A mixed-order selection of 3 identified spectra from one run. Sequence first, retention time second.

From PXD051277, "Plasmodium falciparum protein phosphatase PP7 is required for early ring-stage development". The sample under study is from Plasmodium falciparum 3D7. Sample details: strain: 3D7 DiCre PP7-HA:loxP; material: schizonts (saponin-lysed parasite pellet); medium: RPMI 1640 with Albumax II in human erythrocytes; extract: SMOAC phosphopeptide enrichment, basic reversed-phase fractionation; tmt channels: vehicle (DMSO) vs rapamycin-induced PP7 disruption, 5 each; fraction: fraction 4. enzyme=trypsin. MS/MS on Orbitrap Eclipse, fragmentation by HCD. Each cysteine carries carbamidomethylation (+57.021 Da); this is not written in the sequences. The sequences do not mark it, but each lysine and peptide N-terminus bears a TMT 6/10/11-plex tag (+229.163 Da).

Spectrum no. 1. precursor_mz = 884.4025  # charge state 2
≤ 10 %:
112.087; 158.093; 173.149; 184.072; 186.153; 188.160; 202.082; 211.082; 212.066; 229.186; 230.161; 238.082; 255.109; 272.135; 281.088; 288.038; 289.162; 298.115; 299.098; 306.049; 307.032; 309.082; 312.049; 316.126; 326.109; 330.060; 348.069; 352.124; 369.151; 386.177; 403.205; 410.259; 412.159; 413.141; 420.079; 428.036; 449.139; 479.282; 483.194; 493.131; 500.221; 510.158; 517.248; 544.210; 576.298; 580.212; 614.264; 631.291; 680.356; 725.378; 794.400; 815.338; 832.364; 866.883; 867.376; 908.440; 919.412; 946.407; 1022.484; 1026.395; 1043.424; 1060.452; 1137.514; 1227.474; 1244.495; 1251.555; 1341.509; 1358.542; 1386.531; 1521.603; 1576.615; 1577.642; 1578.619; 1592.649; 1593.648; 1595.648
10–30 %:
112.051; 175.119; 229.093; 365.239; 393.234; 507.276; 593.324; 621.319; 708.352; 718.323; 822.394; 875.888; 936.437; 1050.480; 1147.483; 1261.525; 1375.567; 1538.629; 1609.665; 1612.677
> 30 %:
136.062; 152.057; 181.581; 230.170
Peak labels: imm. R-NH3 (112.087), y(1)-NH3 (158.093), y(1) (175.119), int(NS-H2O) (184.072), int(NS) (202.082), int(NN) (229.093), tag ion (230.170), y(2)-NH3 (272.135), y(2) (289.162), int(NNS-H2O) (298.115), int(NNS) (316.126), a(1) (365.239), y(3)-NH3 (386.177), b(1) (393.234), y(3) (403.205), a(2) (479.282), y(4)-NH3 (500.221), b(2) (507.276), y(4) (517.248), a(3) (593.324), y(5)-NH3 (614.264), b(3) (621.319), y(5) (631.291), a(4) (680.356), b(4) (708.352), y(6) (718.323), a(5) (794.400), y(7)-NH3 (815.338), b(5) (822.394), y(7) (832.364), p-NH3++ (875.888), a(6) (908.440), b(6)-NH3 (919.412), b(6) (936.437), y(8) (946.407), a(7) (1022.484), y(9)-NH3 (1043.424), b(7) (1050.480), y(9) (1060.452), b(8) (1137.514), y(10) (1147.483), y(11)-NH3 (1244.495), b(9) (1251.555), y(11) (1261.525), y(12)-NH3 (1358.542), y(12) (1375.567)
Suggested sequence: YNNSNNNSNNNNR, 99%
Retention time: 19.8 min

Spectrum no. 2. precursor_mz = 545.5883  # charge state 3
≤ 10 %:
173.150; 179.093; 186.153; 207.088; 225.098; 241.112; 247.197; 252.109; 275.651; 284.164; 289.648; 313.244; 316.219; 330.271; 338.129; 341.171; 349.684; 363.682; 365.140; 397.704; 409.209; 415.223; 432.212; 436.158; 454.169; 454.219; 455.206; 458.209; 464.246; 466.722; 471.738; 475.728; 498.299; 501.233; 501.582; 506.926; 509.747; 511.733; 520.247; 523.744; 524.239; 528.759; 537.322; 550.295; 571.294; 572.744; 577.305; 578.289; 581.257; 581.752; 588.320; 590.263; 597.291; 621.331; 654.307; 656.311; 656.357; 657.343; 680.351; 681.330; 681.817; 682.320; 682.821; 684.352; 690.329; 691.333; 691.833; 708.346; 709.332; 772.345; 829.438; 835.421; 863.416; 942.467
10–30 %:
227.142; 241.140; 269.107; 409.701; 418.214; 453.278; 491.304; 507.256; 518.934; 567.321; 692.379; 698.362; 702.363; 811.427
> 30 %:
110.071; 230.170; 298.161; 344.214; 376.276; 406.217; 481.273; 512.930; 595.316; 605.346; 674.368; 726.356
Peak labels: imm. H (110.071), tag ion (230.170), int(MH-CO) (241.112), b(2)++ (241.140), int(HN) (252.109), int(MH) (269.107), b(3)-NH3++ (289.648), b(3)++ (298.161), a(1) (316.219), b(1) (344.214), b(4)++ (363.682), y(1) (376.276), y(5)-H3PO4++ (406.217), b(5)++ (432.212), a(2) (453.278), y(5)++ (455.206), b(2)-NH3 (464.246), b(6)-H3PO4++ (466.722), y(6)-H3PO4++ (471.738), b(2) (481.273), y(2) (491.304), p-H3PO4+++ (512.930), b(7)-H3PO4++ (523.744), y(7)-H3PO4++ (528.759), a(3) (567.321), b(3)-H2O (577.305), b(3)-NH3 (578.289), b(8)-H3PO4++ (581.257), y(3)-NH3 (588.320), b(3) (595.316), y(8)-H3PO4++ (597.291), y(3) (605.346), y(4)-H3PO4 (674.368), a(4) (698.362), b(4)-H2O (708.346), b(4)-NH3 (709.332), b(4) (726.356), y(4) (772.345), y(5)-H3PO4 (811.427), a(5) (835.421), b(5) (863.416), y(6)-H3PO4 (942.467)
Suggested sequence: NHNMHS[Phospho]NDK, 99%
Retention time: 24.9 min

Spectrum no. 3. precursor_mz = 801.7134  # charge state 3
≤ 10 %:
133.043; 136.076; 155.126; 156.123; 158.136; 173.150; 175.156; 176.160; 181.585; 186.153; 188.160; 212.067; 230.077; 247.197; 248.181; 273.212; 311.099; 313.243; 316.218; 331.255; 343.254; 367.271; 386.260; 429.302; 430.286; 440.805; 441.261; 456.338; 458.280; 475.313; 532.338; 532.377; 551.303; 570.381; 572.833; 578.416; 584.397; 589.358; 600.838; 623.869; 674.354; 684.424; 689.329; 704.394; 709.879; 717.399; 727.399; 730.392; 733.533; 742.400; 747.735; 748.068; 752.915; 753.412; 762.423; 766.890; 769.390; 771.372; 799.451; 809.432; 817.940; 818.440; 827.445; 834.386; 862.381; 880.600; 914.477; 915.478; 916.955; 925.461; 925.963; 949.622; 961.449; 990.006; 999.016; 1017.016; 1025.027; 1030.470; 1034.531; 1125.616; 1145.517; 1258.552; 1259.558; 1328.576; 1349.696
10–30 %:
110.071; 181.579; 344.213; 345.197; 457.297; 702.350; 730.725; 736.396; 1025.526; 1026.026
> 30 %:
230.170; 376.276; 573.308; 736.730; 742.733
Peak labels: imm. C(cam) (133.043), tag ion (230.170), b(1) (345.197), y(2)++ (367.271), y(1) (376.276), a(2) (430.286), y(3)++ (440.805), b(2) (458.280), y(4)-H3PO4++ (475.313), y(5)-H3PO4++ (532.338), b(3) (573.308), y(6)-H3PO4++ (589.358), a(4) (674.354), b(4) (702.350), y(2) (733.533), a(5) (834.386), b(5) (862.381), y(3) (880.600), y(4)-H3PO4 (949.622), b(6) (961.449), b(7)-H3PO4 (1030.470), b(9)-H3PO4 (1258.552)
Suggested sequence: DLDECVS[Phospho]NNS[Phospho]FKK, 99%
Retention time: 80.2 min